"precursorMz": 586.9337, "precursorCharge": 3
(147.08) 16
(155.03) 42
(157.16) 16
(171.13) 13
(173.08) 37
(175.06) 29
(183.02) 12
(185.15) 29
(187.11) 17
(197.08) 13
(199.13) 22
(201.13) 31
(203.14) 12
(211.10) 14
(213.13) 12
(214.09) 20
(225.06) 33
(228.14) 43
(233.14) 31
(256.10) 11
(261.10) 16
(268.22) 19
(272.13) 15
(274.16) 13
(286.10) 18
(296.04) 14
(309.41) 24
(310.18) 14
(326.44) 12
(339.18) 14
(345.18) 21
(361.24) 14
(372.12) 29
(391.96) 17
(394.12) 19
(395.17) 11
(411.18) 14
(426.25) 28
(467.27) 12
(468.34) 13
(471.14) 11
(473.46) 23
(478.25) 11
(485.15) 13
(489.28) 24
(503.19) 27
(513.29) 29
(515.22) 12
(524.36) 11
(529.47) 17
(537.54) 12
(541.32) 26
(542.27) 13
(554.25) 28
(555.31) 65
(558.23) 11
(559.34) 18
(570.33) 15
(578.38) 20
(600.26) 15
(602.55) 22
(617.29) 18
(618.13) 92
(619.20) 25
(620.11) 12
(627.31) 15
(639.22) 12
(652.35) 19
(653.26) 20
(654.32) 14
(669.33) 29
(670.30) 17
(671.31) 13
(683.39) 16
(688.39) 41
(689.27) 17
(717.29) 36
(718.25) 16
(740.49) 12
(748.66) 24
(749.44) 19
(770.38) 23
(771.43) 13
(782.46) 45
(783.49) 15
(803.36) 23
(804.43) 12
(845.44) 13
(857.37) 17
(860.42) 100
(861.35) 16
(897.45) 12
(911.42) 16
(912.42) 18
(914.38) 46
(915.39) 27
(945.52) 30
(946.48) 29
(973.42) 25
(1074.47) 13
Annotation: 155.03 y1; 268.22 y2; 339.18 y3; 426.25 y4; 541.32 y5; 669.33 y6; 770.38 y7; 857.37 y8; 914.38 y9; 225.06 b2; 372.12 b3; 503.19 b4; 618.13 b5; 717.29 b6; 652.35 y6-NH3; 485.15 b4-H2O; 197.08 a2; 619.20 b5 M+1; 718.25 b6 M+1; 771.43 y7 M+1; 915.39 y9 M+1
Proposed peptide: SHM[Oxidation]MDVQGSTQDSAIK[Label:13C(6)15N(2)] (prob. 90%); else SHMM[Oxidation]DVQGSTQDSAIK[Label:13C(6)15N(2)] (prob. 5%)
The peaks do not settle the modification site.
Formula: C63[13C]6H115N19[15N]2O28S2 | Calculated mass: 1757.7804 Da | Mass error: -0.6 ppm | Matched intensity: 27% | Cleavages seen: 14 of 15 | Source protein: Protein disulfide-isomerase A4 (PDIA4, P13667) | Residues: 371-386 | Taxon: Homo sapiens | Neutral mass: 1757.779 Da

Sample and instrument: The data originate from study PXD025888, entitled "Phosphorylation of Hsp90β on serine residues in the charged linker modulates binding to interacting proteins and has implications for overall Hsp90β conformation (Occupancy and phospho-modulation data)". Sampled organism(s): Homo sapiens. MS used: Orbitrap Fusion. Expect fragment mass errors of up to 0.5 m/z.